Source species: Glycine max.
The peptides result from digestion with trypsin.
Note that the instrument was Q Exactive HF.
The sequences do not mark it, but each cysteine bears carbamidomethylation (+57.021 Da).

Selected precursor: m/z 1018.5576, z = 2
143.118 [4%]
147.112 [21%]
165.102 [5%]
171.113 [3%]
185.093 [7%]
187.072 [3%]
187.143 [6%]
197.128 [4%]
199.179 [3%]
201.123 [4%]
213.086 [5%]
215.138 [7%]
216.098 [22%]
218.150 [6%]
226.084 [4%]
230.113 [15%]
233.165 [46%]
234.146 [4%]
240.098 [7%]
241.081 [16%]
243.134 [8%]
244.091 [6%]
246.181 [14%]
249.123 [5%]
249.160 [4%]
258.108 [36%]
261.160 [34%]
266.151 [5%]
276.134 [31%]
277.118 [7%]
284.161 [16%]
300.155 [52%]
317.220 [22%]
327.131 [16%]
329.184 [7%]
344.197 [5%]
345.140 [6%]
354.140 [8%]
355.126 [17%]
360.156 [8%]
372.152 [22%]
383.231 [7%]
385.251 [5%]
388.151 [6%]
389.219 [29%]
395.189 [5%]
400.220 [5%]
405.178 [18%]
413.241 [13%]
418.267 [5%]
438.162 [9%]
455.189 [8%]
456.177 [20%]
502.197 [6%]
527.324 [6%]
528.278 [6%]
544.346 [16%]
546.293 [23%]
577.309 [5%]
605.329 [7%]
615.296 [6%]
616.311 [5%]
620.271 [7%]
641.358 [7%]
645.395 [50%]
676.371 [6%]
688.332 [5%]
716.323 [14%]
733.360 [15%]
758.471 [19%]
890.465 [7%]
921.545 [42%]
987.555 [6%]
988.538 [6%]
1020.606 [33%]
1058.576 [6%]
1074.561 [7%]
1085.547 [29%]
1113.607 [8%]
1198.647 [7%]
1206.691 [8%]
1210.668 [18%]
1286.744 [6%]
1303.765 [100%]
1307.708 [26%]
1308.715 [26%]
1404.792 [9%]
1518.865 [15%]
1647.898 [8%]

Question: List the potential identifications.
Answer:
1. LFQENTPSVVYITNLAVK (confident)

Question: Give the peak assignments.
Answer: 143.118 [int AV-CO]; 147.112 [y1]; 171.113 [int AV]; 185.093 [int PS]; 187.143 [int IT-CO]; 197.128 [int IT-H2O]; 215.138 [int IT]; 216.098 [int NT]; 226.084 [int EN-H2O]; 230.113 [int QE-CO]; 233.165 [a2]; 240.098 [int QE-H2O]; 244.091 [int EN]; 246.181 [y2]; 258.108 [int QE]; 261.160 [b2]; 266.151 [int PSV-H2O]; 276.134 [int FQ]; 284.161 [int PSV]; 317.220 [y3]; 327.131 [int ENT-H2O]; 329.184 [int ITN]; 345.140 [int ENT]; 354.140 [int QEN-H2O]; 372.152 [int QEN]; 383.231 [int PSVV]; 389.219 [b3]; 400.220 [int TNLA]; 405.178 [int FQE]; 527.324 [y5-NH3]; 544.346 [y5]; 546.293 [int PSVVY]; 645.395 [y6]; 716.323 [b6-NH3]; 733.360 [b6]; 758.471 [y7]; 921.545 [y8]; 1020.606 [y9]; 1206.691 [y11]; 1286.744 [y12-NH3]; 1303.765 [y12]; 1404.792 [y13]; 1518.865 [y14]; 1647.898 [y15]

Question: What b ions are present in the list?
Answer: b2, b3 and b6.